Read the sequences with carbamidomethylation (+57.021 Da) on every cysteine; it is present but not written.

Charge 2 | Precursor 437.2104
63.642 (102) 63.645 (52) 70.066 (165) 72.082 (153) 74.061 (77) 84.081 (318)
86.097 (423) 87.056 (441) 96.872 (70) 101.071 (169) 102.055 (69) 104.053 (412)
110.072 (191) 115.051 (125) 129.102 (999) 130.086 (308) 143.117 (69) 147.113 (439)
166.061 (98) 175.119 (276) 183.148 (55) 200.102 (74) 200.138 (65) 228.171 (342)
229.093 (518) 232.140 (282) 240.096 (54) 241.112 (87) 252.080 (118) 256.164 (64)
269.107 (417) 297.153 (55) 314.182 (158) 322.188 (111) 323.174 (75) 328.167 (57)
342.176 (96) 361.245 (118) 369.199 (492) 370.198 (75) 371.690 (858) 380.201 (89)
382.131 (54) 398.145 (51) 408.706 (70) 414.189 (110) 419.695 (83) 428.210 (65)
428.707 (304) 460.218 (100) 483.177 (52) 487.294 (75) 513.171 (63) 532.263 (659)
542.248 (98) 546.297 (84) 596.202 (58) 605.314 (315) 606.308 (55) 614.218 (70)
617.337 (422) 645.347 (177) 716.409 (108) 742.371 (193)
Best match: MHEDTLK, 0.99
Mods: none; Chemical formula: C36H60N10O13S; Calculated monoisotopic mass: 872.4062 Da; Precursor mass error: +0.1 ppm; Matched intensity: 44%; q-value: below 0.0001
What each peak is:
63.642 (102) [unassigned] 63.645 (52) [unassigned] 70.066 (165) [unassigned] 72.082 (153) [unassigned] 74.061 (77) [Imm-T] 84.081 (318) [Imm-K-17]
86.097 (423) [Imm-L/I] 87.056 (441) [unassigned] 96.872 (70) [unassigned] 101.071 (169) [unassigned] 102.055 (69) [Imm-E] 104.053 (412) [Imm-M]
110.072 (191) [Imm-H] 115.051 (125) [unassigned] 129.102 (999) [y1-18] 130.086 (308) [y1-17] 143.117 (69) [unassigned] 147.113 (439) [y1]
166.061 (98) [unassigned] 175.119 (276) [unassigned] 183.148 (55) [unassigned] 200.102 (74) [unassigned] 200.138 (65) [unassigned] 228.171 (342) [unassigned]
229.093 (518) [unassigned] 232.140 (282) [unassigned] 240.096 (54) [unassigned] 241.112 (87) [a2] 252.080 (118) [unassigned] 256.164 (64) [unassigned]
269.107 (417) [b2] 297.153 (55) [unassigned] 314.182 (158) [unassigned] 322.188 (111) [unassigned] 323.174 (75) [unassigned] 328.167 (57) [unassigned]
342.176 (96) [unassigned] 361.245 (118) [y3] 369.199 (492) [unassigned] 370.198 (75) [unassigned] 371.690 (858) [y6^2+] 380.201 (89) [unassigned]
382.131 (54) [unassigned] 398.145 (51) [b3] 408.706 (70) [unassigned] 414.189 (110) [unassigned] 419.695 (83) [unassigned] 428.210 (65) [precursor-18^2+]
428.707 (304) [unassigned] 460.218 (100) [unassigned] 483.177 (52) [unassigned] 487.294 (75) [unassigned] 513.171 (63) [b4] 532.263 (659) [unassigned]
542.248 (98) [unassigned] 546.297 (84) [unassigned] 596.202 (58) [unassigned] 605.314 (315) [y5] 606.308 (55) [unassigned] 614.218 (70) [b5]
617.337 (422) [unassigned] 645.347 (177) [unassigned] 716.409 (108) [unassigned] 742.371 (193) [y6]
Likely also present: GGNLYHGR (2+, m/z 437.22): 115.05 (b2) | 175.12 (y1) | 229.09 (b3) | 232.14 (y2) | 342.18 (b4) | 369.20 (y3) | 532.26 (y4) | 645.35 (y5)

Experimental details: Experimental condition: organism: Synechococcus; treatment: cyanophage infection. For digestion, trypsin was used. MS2 spectra: HCD, acquired on Q Exactive.